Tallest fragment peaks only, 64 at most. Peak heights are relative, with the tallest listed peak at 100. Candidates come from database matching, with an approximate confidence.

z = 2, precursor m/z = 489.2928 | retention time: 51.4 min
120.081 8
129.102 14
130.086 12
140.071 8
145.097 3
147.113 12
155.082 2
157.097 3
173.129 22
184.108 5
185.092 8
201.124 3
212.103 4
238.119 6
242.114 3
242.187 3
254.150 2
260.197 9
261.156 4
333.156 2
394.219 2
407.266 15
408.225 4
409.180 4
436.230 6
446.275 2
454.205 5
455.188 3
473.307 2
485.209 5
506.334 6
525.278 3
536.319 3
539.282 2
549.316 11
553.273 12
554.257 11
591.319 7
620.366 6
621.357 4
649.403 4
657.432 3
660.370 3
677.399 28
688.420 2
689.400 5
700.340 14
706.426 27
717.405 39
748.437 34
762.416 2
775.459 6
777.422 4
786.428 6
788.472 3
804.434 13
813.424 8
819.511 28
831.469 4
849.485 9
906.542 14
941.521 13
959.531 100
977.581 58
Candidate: ASLGLKFNK (prob. 99%)
Mods: none; Cleavages seen: 8 of 8; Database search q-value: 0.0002; From protein: Serine/threonine-protein phosphatase PGAM5, mitochondrial (PGAM5, Q96HS1)
Fragment assignments: imm(F) = 120.081, y1-18 = 129.102, y1-17 = 130.086, y1 = 147.113, b3-18 = 254.150, y2 = 261.156, y3 = 408.225, y4 = 536.319, y5 = 649.403, y6-17 = 689.400, y6 = 706.426, y7 = 819.511, b8 = 831.469, y8 = 906.542, precursor = 977.581
Probably co-isolated: QTAGNVFLK, charge 2, m/z 489.28; its peaks: y2 = 260.197, y3 = 407.266, y4 = 506.334, y6 = 677.399, y7 = 748.437, y8 = 849.485

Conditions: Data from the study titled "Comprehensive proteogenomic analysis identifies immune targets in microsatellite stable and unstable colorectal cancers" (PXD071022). The sample was prepared from Homo sapiens. Experimental condition: material: primary tumor tissue (colon); clinical group: colorectal adenocarcinoma; extract: HLA class I peptides (W6/32 immunoprecipitation). Enzyme: none (no digestion step). Acquired on Orbitrap Ascend.